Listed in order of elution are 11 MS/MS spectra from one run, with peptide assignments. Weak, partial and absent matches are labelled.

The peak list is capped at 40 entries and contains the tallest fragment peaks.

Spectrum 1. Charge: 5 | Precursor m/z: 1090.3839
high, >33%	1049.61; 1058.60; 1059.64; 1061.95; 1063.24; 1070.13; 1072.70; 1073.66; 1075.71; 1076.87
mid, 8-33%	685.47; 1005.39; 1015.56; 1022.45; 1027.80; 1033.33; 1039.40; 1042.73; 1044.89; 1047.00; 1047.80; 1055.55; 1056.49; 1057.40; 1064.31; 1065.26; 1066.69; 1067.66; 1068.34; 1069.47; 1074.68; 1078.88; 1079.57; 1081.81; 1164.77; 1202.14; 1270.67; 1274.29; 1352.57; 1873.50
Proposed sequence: unidentified
Neutral mass: 5446.883 Da

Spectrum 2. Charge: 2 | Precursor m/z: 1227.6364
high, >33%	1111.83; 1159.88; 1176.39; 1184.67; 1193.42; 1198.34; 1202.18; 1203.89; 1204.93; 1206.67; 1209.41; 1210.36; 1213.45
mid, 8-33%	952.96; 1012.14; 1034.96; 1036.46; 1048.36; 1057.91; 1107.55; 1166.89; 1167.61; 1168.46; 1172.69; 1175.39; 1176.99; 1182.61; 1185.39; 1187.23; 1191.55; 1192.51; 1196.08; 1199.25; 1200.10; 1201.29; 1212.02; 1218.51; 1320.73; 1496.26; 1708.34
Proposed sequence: unassigned
Neutral mass: 2453.258 Da

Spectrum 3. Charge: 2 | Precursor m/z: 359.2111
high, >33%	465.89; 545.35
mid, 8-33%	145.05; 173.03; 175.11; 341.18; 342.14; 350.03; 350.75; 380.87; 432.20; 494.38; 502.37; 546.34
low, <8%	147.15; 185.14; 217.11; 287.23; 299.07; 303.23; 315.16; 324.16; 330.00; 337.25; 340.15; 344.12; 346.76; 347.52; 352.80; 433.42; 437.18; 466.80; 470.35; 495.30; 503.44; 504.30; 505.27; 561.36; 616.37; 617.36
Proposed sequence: TALEGVK
Confidence: 80%
Other candidates: n/a
Neutral mass: 716.408 Da
What each peak is: 147.15 y1, 303.23 y3, 432.20 y4, 545.35 y5, 616.37 y6, 173.03 b2, 145.05 a2, 350.03 precursor-H2O++, 546.34 y5 isotope, 617.36 y6 isotope

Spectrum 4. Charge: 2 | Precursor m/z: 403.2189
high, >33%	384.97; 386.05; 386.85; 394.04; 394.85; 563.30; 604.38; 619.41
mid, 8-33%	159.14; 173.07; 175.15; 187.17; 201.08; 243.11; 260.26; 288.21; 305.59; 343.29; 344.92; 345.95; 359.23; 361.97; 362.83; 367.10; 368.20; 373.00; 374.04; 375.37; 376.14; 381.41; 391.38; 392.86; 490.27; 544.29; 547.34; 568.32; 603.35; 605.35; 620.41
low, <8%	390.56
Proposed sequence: SVETELK
Confidence: 55%
Other candidates: n/a
Neutral mass: 804.423 Da
What each peak is: 260.26 y2, 490.27 y4, 619.41 y5, 187.17 b2, 159.14 a2, 288.21 a3, 394.04 precursor-H2O++, 620.41 y5 isotope

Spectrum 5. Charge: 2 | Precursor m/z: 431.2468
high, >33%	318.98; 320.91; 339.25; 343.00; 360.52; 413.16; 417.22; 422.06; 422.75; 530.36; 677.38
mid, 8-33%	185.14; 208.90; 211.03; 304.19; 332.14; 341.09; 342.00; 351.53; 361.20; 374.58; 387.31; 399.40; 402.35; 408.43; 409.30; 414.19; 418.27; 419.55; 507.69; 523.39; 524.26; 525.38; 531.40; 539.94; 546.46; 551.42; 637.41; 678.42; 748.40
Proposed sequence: IAM[+15.9949]IIER
Confidence: 90%
Other candidates: n/a
Neutral mass: 860.479 Da
What each peak is: 417.22 y3, 530.36 y4, 677.38 y5, 339.25 y5++, 748.40 y6, 185.14 b2, 332.14 b3, 304.19 y2 or a3, 422.06 precursor-H2O++, 418.27 y3 isotope, 531.40 y4 isotope, 678.42 y5 isotope

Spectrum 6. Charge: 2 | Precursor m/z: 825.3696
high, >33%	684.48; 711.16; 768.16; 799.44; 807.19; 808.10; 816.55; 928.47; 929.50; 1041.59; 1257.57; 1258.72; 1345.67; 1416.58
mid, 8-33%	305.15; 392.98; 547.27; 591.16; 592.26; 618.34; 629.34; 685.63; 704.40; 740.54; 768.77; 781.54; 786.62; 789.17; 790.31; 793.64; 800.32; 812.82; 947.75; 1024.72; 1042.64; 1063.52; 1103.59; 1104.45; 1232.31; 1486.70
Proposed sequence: no confident match
Neutral mass: 1648.725 Da

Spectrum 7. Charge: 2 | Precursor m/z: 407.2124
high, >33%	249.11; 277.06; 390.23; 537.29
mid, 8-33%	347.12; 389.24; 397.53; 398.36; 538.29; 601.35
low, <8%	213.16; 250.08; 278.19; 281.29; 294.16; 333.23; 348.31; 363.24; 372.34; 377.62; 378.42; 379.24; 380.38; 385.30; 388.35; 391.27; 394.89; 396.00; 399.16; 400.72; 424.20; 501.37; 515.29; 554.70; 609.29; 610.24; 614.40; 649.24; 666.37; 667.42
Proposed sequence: none found
Neutral mass: 812.410 Da

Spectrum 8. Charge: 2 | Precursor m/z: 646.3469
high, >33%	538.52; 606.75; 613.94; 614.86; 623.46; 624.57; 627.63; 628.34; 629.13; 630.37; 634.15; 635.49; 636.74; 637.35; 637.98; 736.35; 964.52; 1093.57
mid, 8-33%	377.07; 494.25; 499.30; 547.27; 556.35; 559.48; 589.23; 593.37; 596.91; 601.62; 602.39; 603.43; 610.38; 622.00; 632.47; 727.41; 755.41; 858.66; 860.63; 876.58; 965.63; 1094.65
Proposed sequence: VVEDINQFISK
Confidence: 85%
Other candidates: n/a
Neutral mass: 1290.679 Da
What each peak is: 494.25 y4, 736.35 y6, 964.52 y8, 1093.57 y9, 547.27 y9++, 596.91 y10++, 556.35 b5, 637.35 precursor-H2O++, 965.63 y8 isotope, 1094.65 y9 isotope

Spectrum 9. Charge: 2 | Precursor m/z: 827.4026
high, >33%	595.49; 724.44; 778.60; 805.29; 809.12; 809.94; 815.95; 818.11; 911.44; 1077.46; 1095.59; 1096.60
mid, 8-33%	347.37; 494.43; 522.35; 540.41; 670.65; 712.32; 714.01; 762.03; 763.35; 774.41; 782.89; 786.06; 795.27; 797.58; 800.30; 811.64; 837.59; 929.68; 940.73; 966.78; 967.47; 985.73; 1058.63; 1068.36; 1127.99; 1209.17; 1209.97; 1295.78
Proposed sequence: unknown
Neutral mass: 1652.791 Da

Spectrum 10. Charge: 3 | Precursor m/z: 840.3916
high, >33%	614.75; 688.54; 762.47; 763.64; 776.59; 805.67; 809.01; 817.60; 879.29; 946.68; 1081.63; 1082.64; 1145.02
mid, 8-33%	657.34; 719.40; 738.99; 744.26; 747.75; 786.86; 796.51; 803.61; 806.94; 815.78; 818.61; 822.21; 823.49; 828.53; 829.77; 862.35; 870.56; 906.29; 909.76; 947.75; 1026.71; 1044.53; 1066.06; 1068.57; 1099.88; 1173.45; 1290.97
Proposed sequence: no peptide assigned
Neutral mass: 2518.153 Da

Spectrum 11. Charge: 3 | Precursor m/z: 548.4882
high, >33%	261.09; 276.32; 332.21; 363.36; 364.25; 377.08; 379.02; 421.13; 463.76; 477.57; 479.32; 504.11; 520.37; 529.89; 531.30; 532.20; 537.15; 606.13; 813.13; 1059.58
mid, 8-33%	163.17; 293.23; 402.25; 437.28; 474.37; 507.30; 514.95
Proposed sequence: none found
Neutral mass: 1642.443 Da

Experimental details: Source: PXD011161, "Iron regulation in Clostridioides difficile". Sample from Clostridioides difficile 050-P50-2011. The study examines how Clostridioides difficile adapts to iron limitation and what role the ferric uptake regulator Fur plays, using transcriptomics, proteomics and metabolomics. Wild type and a fur mutant were grown in minimal medium with low (0.2 µM) or high (15 µM) iron and harvested in exponential phase. Sample details: material: cells (cytoplasmic proteome); genotype: wild type; treatment: high iron; dose: 15 µM iron; time: exponential growth phase; medium: Clostridium difficile minimal medium (CDMM). Enzymatic digestion was performed using trypsin. MS instrument: LTQ Orbitrap Elite | fragmentation: CID. Fragment masses are of low resolution, good to about 0.5 m/z.